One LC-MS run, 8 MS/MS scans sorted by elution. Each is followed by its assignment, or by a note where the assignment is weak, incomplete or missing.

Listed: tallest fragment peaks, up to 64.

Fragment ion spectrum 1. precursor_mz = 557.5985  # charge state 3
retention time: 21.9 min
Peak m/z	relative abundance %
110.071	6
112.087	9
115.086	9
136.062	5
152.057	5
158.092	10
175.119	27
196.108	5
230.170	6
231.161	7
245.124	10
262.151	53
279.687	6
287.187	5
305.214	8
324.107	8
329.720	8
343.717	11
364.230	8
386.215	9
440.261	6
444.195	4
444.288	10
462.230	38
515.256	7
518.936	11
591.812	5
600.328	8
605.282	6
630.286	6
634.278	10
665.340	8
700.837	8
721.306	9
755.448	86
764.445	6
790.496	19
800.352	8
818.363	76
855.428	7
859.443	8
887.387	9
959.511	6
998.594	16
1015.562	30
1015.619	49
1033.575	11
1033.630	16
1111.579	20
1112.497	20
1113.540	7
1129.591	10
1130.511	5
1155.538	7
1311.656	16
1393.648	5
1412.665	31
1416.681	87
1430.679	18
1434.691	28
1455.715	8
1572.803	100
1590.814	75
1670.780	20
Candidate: [TMTpro]-RPQS[Phospho]PSGDAESR
P(correct): 99%
Close rivals: none in contention
Mods: a TMTpro tag on the N-terminus and phosphorylation on S4; Calculated monoisotopic mass: 1669.7746 Da; Cleavages seen: 9 of 11; Source protein: Kelch repeat and BTB domain containing 11 (Kbtbd11, D4A5J1); Precursor neutral mass: 1669.774 Da
Annotation: 112.087: imm(R-NH3), 158.092: y1-NH3, 175.119: y1, 231.161: b1++, 245.124: y2-NH3, 262.151: y2, 279.687: b2++, 305.214: whole tag, 343.717: b3++, 444.195: y9-H3PO4++, 462.230: y4, 591.812: b9-H3PO4++, 605.282: b8++, 634.278: y6, 721.306: y7, 755.448: b4-H3PO4, 800.352: y8-H2O, 818.363: y8, 887.387: y9-H3PO4, 1111.579: b8-H3PO4, 1112.497: y11-H3PO4, 1311.656: b10-H3PO4, 1670.780: prec

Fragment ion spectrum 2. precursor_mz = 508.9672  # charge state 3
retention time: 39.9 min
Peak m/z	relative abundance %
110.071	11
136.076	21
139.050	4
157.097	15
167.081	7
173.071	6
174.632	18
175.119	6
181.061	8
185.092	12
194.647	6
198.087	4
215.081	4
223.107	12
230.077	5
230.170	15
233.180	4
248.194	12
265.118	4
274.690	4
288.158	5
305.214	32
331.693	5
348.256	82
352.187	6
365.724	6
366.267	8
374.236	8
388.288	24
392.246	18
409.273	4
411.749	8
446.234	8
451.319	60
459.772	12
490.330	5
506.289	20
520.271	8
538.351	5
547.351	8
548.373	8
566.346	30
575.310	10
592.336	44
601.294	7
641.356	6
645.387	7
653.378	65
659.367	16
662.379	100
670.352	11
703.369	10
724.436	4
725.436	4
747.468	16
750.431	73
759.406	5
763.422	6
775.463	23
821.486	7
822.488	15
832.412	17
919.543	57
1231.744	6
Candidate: K[TMTpro]GGDLPSDK[TMTpro]
P(correct): 90%
Close rivals: [TMTpro]-KGGDLPSDK[TMTpro] - 5%
Mods: a TMTpro tag on K1 and a TMTpro tag on K9; Calculated monoisotopic mass: 1523.8805 Da; Cleavages seen: 7 of 8; Source protein: Neurofascin (Nfasc, P97685); Precursor neutral mass: 1523.880 Da
Annotation for the leading candidate: 230.077: GGD internal, 305.214: whole tag, 331.693: b4++, 451.319: y1, 490.330: b2, 547.351: b3, 566.346: y2, 653.378: y3, 662.379: b4, 747.468: a5, 750.431: y4, 775.463: b5

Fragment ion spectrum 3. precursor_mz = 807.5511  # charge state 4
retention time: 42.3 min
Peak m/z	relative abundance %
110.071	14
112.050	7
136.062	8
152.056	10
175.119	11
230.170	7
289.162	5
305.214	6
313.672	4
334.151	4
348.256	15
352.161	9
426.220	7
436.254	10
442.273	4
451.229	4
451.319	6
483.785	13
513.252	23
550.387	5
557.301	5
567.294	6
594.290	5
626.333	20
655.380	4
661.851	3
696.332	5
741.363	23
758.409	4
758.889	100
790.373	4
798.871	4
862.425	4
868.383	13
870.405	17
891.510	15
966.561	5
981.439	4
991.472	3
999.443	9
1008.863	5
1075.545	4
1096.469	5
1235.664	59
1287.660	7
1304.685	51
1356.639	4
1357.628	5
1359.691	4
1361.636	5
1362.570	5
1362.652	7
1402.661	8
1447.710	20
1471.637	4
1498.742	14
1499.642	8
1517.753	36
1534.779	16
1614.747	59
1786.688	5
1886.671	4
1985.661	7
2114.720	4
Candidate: [TMTpro]-M[Oxidation]EGNGNGHEHC[Carbamidomethyl]S[Phospho]DC[Carbamidomethyl]ENEEDISHNR
P(correct): 85%
Close rivals: other - 15%
Mods: a TMTpro tag on the N-terminus, oxidation on M1, carbamidomethylation on C11, phosphorylation on S12 and carbamidomethylation on C14; Calculated monoisotopic mass: 3226.2097 Da; Cleavages seen: 9 of 23; Source protein: Glycylpeptide N-tetradecanoyltransferase 1 (Nmt1, Q8K1Q0); Precursor neutral mass: 3226.175 Da
Annotation: 110.071: imm(H), 175.119: y1, 289.162: y2, 305.214: whole tag, 313.672: y5++, 426.220: y3, 513.252: y4, 626.333: y5, 741.363: y6, 870.405: y7, 981.439: y8-H2O, 999.443: y8, 1096.469: y9-NH3, 2114.720: b15

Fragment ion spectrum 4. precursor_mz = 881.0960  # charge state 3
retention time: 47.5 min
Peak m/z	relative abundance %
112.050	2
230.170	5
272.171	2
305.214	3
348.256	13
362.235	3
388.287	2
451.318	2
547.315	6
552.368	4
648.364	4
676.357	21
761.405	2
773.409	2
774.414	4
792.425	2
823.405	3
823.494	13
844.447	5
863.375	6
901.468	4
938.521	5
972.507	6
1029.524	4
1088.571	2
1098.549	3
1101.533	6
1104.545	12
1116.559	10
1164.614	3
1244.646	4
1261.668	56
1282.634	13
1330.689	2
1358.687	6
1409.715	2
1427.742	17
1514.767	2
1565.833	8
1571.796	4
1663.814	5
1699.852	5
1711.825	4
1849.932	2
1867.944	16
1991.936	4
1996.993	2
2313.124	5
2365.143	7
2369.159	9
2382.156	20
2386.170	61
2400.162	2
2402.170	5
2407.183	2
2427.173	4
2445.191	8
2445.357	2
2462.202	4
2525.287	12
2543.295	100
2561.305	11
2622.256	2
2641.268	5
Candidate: [TMTpro]-GGQEPAGAGSPSPPEDRN[Deamidated]T[Phospho]K[TMTpro]
P(correct): 90%
Close rivals: none in contention
Mods: a TMTpro tag on the N-terminus, deamidation on N18, phosphorylation on T19 and a TMTpro tag on K20; Calculated monoisotopic mass: 2640.2678 Da; Cleavages seen: 10 of 19; Source protein: Protocadherin 1 (Pcdh1, A0A8I5XVV3); Precursor neutral mass: 2640.266 Da
Annotation: 305.214: whole tag, 362.235: b1, 451.318: y1, 547.315: b3, 648.364: a4, 676.357: b4, 773.409: b5, 844.447: b6, 901.468: b7, 972.507: b8, 1029.524: b9, 1088.571: a10, 1098.549: b10-H2O, 1116.559: b10, 1282.634: b12-H2O, 1330.689: y9-H3PO4, 1427.742: y10-H3PO4, 1514.767: y11-H3PO4, 1571.796: y12-H3PO4, 1699.852: y14-H3PO4, 1867.944: y16-H3PO4, 1991.936: b18-H2O, 1996.993: y17-H3PO4, 2641.268: prec

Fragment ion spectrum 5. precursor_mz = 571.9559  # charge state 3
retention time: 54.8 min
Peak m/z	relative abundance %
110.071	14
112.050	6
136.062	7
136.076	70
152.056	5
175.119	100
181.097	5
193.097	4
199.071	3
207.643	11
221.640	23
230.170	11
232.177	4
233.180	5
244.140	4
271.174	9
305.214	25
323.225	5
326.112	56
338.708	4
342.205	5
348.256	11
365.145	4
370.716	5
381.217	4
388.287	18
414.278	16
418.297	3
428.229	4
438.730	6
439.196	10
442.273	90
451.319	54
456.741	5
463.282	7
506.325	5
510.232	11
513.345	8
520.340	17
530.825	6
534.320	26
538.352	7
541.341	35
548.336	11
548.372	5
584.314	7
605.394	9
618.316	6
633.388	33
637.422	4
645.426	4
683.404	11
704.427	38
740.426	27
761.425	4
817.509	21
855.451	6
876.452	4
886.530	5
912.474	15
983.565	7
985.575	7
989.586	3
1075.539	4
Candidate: none found
Precursor neutral mass: 1712.846 Da

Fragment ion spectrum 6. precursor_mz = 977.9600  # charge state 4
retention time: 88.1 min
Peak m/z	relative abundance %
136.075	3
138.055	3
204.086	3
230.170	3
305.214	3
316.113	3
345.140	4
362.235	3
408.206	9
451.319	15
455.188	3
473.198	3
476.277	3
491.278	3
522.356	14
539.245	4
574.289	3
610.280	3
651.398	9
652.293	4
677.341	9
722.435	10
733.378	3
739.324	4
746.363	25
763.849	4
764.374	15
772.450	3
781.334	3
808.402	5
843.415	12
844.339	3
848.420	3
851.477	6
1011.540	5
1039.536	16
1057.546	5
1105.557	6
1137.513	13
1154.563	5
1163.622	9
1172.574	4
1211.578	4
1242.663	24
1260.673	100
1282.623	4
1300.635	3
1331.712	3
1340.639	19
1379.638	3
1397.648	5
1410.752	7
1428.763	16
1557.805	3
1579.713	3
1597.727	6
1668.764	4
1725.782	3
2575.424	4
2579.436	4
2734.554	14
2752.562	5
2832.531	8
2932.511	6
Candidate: [TMTpro]-GEGESPPVN[Deamidated]GADEAAGAT[Phospho]GDAIEPAPPSQEAEAK[TMTpro]
P(correct): 90%
Close rivals: none in contention
Mods: a TMTpro tag on the N-terminus, deamidation on N9, phosphorylation on T18 and a TMTpro tag on K34; Calculated monoisotopic mass: 3907.8134 Da; Cleavages seen: 17 of 33; Source protein: MARCKS-related protein (Marcksl1, Q9EPH2); Precursor neutral mass: 3907.811 Da
Annotation: 305.214: whole tag, 316.113: EGE internal, 345.140: SQE internal, 362.235: b1, 451.319: y1, 491.278: b2, 522.356: y2, 539.245: PPSQE internal, 610.280: PPSQEA internal, 651.398: y3, 677.341: b4, 722.435: y4, 746.363: b5-H2O, 764.374: b5, 843.415: b6-H2O, 851.477: y5, 1039.536: b8-H2O, 1057.546: b8, 1154.563: b9-H2O, 1163.622: y8, 1172.574: b9, 1211.578: b10-H2O, 1242.663: y9-H2O, 1260.673: y9, 1282.623: b11-H2O, 1300.635: b11, 1331.712: y10, 1397.648: b12-H2O, 1410.752: y11-H2O, 1428.763: y11, 1557.805: y12, 1597.727: b14-H2O, 1668.764: b15-H2O, 1725.782: b16-H2O

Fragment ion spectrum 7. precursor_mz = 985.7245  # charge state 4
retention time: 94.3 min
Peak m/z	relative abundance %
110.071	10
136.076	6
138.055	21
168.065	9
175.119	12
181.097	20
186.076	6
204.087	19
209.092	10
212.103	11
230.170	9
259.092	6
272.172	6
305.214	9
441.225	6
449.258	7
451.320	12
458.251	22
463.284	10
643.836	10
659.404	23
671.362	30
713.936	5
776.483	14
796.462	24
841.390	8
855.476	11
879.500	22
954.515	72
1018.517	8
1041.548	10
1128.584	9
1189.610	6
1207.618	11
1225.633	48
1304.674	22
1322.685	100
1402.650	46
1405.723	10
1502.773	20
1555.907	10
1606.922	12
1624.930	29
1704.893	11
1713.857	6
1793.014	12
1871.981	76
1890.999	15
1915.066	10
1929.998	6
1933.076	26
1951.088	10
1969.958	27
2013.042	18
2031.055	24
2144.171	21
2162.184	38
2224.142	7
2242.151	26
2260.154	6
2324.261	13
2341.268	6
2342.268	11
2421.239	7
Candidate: [TMTpro]-GTPVHTPK[TMTpro]ES[Phospho]PAGT[Phospho]PNPT[Phospho]PPSSPSVGGVPWR
P(correct): 95%
Close rivals: none in contention
Mods: a TMTpro tag on the N-terminus, a TMTpro tag on K8, phosphorylation on S10, phosphorylation on T14 and phosphorylation on T18; Calculated monoisotopic mass: 3938.8656 Da; Cleavages seen: 15 of 30; Source protein: Serine/threonine-protein kinase BRSK2 (Brsk2, D3ZML2); Precursor neutral mass: 3938.869 Da
Annotation: 110.071: imm(H), 175.119: y1, 212.103: PN internal, 305.214: whole tag, 441.225: y3-NH3, 449.258: b6++, 458.251: y3, 463.284: b2, 659.404: b4, 671.362: y6, 713.936: b8++, 796.462: b5, 879.500: b6-H2O, 954.515: y9, 1041.548: y10, 1128.584: y11, 1207.618: y12-H2O, 1225.633: y12, 1304.674: y13-H2O, 1322.685: y13, 1405.723: y14-H3PO4, 1502.773: y15-H3PO4, 1555.907: b9, 1624.930: b10-H3PO4, 1704.893: b10-H2O, 1713.857: y17-H3PO4, 1793.014: b12-H3PO4, 1890.999: b12, 1929.998: b13-H2O, 2031.055: b14-H3PO4, 2242.151: b16-H3PO4

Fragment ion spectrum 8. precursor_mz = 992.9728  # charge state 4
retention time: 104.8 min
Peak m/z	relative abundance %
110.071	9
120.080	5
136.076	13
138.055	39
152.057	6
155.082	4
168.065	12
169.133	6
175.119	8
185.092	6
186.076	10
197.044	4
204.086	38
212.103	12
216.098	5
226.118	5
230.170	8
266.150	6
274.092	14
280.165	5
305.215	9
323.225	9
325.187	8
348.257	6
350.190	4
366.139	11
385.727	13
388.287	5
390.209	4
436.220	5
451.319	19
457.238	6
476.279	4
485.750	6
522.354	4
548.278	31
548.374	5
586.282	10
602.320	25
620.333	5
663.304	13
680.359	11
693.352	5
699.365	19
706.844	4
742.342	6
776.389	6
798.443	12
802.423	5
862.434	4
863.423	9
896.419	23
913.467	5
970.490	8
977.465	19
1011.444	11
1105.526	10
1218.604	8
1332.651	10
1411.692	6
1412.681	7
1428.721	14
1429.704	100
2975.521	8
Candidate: [TMTpro]-GNGS[Phospho]PVNGSSQLGNSTPSLSSNIPNLQNSLN[Deamidated]GTSAGR
P(correct): 90%
Close rivals: none in contention
Mods: a TMTpro tag on the N-terminus, phosphorylation on S4 and deamidation on N31; Calculated monoisotopic mass: 3967.8833 Da; Cleavages seen: 13 of 36; Precursor neutral mass: 3967.862 Da
Annotation: 175.119: y1, 185.092: PS internal, 212.103: PN internal, 216.098: SQ internal, 305.215: whole tag, 325.187: NIP internal, 390.209: y4, 476.279: b2, 548.278: y6, 586.282: PSLSSN internal, 602.320: b4-H3PO4, 663.304: y7, 706.844: y14-NH3++, 776.389: y8, 798.443: b6-H3PO4, 863.423: y9, 896.419: b6, 977.465: y10, 1105.526: y11, 1218.604: y12, 1332.651: y13, 1411.692: y14-H2O, 1412.681: y14-NH3, 1429.704: y14

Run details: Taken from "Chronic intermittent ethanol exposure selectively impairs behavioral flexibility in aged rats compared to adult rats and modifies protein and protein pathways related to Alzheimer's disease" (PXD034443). Sample species: Rattus norvegicus. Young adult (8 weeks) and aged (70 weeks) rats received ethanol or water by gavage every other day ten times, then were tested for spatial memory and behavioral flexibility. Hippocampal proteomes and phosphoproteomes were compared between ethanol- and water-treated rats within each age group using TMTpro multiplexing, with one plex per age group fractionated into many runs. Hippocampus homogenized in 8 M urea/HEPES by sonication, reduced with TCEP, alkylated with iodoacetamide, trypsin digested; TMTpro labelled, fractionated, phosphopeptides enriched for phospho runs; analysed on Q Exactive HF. Conditions of this sample: material: hippocampus; time: aged (70 weeks old at start); extract: phosphopeptide enrichment; tmt mix: ethanol gavage and water gavage rats; fraction: 11. Protease: trypsin. The instrument in this experiment was Q Exactive HF.